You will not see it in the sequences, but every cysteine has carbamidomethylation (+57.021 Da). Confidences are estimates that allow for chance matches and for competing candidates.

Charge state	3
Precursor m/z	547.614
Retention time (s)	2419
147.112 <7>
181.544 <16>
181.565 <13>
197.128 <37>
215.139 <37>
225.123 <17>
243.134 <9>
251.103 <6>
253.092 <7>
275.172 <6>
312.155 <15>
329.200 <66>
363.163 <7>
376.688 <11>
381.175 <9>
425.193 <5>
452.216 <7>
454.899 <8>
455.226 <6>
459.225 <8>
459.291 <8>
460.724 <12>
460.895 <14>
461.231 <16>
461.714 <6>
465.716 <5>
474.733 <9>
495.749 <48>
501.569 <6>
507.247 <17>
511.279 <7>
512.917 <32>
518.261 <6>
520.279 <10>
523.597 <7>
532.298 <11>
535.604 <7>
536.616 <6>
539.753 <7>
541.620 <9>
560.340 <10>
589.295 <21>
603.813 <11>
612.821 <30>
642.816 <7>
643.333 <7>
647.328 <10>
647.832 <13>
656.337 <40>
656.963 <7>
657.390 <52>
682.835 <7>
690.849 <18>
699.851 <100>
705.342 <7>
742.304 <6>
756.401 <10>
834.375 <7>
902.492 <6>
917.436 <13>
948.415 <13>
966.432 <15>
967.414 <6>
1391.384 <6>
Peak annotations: 147.112 -> y1 +K, 275.172 -> y2 +Q, 459.291 -> y4 +AL, 560.340 -> y5 +T, 657.390 -> y6 +P, 329.200 -> y6^2, 902.492 -> y9 +SGT, 520.279 -> y10^2 +H, 612.821 -> y12^2 +GQ, 656.337 -> y13^2 +S, 699.851 -> y14^2 +S, 756.401 -> y15^2 +L, 243.134 -> b2 +EL, 511.279 -> y10-H2O^2, 603.813 -> y12-H2O^2, 647.328 -> y13-H2O^2, 690.849 -> y14-H2O^2, 225.123 -> b2-H2O, 312.155 -> b3-H2O, 966.432 -> b10-H2O, 967.414 -> b10-NH3, 215.139 -> a2, 647.832 -> y13-H2O^2 13C
Candidate peptides:
#1 ELSSGQHSGTPTALQK: 99%
Molecular formula: C68H113N21O26
Bonds covered: 11 of 15
Observed mass: 1639.820 Da
Order taken from the database: G5-Q6, S8-T10, A13-L14

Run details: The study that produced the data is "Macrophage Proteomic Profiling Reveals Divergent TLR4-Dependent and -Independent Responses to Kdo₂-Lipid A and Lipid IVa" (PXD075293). Organism: Mus musculus. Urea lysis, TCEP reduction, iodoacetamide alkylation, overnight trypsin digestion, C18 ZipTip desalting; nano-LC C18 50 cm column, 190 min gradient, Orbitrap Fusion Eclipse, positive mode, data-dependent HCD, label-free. The sample: strain: immortalized bone-marrow-derived macrophages (iBMDM); material: cells; genotype: wild type; treatment: Pam3CSK4 priming then transfected Kdo2-lipid A (double stimulation); time: 6 h priming then 24 h transfection. Cleaved with trypsin. Frag. method: HCD.